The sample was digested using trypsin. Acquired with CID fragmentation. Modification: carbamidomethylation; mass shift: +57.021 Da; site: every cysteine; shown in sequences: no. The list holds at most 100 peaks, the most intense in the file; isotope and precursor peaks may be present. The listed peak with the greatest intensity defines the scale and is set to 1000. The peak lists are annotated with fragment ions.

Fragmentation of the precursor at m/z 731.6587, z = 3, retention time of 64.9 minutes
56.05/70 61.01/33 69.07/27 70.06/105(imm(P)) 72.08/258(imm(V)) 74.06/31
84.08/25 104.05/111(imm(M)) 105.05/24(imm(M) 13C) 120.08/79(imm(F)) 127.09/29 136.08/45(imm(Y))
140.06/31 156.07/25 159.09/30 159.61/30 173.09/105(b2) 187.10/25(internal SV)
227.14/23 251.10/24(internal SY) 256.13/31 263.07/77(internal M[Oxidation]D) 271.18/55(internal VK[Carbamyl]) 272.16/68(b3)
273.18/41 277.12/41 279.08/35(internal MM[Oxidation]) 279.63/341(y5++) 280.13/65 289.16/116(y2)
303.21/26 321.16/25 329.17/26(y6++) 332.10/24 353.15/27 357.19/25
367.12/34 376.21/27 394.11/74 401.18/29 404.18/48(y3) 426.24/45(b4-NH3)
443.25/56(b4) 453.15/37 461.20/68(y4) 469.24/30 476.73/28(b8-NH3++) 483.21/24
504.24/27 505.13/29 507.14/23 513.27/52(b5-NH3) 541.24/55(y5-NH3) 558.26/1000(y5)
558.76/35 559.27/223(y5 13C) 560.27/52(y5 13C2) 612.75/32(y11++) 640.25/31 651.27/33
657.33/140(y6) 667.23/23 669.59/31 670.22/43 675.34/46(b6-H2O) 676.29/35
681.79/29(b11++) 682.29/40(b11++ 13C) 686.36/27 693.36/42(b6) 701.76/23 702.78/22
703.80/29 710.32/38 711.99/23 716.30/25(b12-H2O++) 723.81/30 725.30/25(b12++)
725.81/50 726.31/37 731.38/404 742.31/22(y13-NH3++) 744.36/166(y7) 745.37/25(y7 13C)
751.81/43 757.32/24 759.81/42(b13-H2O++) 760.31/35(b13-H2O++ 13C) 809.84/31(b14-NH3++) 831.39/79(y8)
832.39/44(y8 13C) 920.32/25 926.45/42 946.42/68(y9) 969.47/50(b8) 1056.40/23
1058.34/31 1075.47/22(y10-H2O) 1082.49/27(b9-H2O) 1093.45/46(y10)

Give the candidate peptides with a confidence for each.
TAVK[Carbamyl]SYFEMM[Oxidation]DSSVPGDNR
Conf.: high, 90%

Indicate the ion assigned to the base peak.
The identity of the m/z 558.26 peak is y5: the last 5 residues (PGDNR), charge 1+.

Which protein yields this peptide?
PHA granule-associated protein PhaP (phaP, I3R9Z2), residues 60 to 78.

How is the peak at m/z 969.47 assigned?
m/z 969.47 is identified as b8, representing the first 8 residues (TAVKSYFE), charge 1+.